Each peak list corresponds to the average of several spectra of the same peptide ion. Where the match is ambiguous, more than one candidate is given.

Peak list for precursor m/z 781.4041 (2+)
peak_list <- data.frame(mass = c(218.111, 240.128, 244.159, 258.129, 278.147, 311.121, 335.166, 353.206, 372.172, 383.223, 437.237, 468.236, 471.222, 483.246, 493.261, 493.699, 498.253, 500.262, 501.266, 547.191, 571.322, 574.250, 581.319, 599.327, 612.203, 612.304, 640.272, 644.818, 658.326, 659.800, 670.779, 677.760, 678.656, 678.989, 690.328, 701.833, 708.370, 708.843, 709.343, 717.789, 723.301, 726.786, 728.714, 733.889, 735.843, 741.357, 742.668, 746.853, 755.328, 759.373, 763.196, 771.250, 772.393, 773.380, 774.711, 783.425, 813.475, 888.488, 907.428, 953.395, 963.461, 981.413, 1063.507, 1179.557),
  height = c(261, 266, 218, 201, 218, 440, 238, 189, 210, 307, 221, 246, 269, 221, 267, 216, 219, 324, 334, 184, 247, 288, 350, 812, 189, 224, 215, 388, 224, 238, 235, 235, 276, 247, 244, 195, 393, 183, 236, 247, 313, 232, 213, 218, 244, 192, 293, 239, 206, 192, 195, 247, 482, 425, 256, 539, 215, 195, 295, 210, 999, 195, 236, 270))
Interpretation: KEELVGFFNDHVK (99%)
Modified residues: none; Formula: C72H108N18O21; Theoretical neutral mass: 1560.7936 Da; Bond coverage: 6 of 12; Residues whose order the peaks leave open: K1-L4, G6-F7, H11-K13
Labelled peaks:
963.461,y8
599.327,b5
772.393,parent-H2O^2
581.319,b5-H2O
500.262,b4
383.223,y3
1179.557,b10
240.128,b2-H2O
709.343,y12-NH3^2 13C
612.304,y5
483.246,b4-NH3
498.253,y4
372.172,int. EEL
741.357,y6-H2O
759.373,y6
708.843,y12-NH3^2

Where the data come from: Biological source: Zea mays. Note that fragmentation was by CID.